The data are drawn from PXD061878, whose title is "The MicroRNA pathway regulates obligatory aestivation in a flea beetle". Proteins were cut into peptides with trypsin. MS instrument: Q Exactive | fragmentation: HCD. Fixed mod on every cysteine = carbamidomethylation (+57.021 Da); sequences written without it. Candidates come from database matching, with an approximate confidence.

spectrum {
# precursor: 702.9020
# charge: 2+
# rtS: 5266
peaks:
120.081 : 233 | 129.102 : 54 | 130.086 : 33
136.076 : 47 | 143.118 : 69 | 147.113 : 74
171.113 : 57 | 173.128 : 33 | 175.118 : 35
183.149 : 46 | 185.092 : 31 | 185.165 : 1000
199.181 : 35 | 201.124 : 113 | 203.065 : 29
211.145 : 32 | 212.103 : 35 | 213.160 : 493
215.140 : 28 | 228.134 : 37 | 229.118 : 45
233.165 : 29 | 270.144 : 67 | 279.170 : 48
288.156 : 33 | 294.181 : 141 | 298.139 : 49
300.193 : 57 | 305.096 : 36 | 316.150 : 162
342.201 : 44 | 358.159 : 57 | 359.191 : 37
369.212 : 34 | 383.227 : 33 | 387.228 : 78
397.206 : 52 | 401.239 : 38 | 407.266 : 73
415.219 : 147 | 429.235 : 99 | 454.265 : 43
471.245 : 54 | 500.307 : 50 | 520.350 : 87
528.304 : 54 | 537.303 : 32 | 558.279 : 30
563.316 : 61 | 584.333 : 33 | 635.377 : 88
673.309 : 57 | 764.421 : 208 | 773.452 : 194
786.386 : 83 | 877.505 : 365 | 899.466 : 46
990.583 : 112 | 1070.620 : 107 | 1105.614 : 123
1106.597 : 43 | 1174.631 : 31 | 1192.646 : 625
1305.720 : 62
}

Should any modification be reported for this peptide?
No, none.

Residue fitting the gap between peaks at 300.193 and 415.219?
A residue mass of 115.027, that of aspartate (D), matches the observed gap of 115.026.

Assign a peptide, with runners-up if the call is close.
1. VLSDILEDLLFK (prob. 0.99)

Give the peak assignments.
a2 at 185.165, y10 at 1192.646, b2 at 213.160, y7 at 877.505, imm. F at 120.081, y6 at 764.421, internal-LSD at 316.150, b4 at 415.219, y2 at 294.181, y9 at 1105.614, internal-LS at 201.124, y8 at 990.583, internal-LSDI at 429.235, y5 at 635.377, y4 at 520.350, y1 at 147.113, y3 at 407.266, y11 at 1305.720, internal-LED at 358.159, b3 at 300.193, b5 at 528.304, internal-DILE at 471.245, y1-H2O at 129.102, b4-H2O at 397.206, a5 at 500.307, internal-LSD-H2O at 298.139, internal-DI at 229.118, internal-DIL at 342.201, y1-NH3 at 130.086, internal-LS-CO at 173.128, y10-H2O at 1174.631, internal-SD at 203.065

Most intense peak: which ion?
m/z: 185.165 | Ion: a2 | Description: the first 2 residues (VL), charge 1+, minus CO

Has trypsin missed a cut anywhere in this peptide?
No missed sites.

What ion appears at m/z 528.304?
The ion b5 gives the peak at m/z 528.304; it corresponds to the first 5 residues (VLSDI), charge 1+.

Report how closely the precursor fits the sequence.
Taking 702.9029 as the calculated m/z, the error equals -1.2 ppm.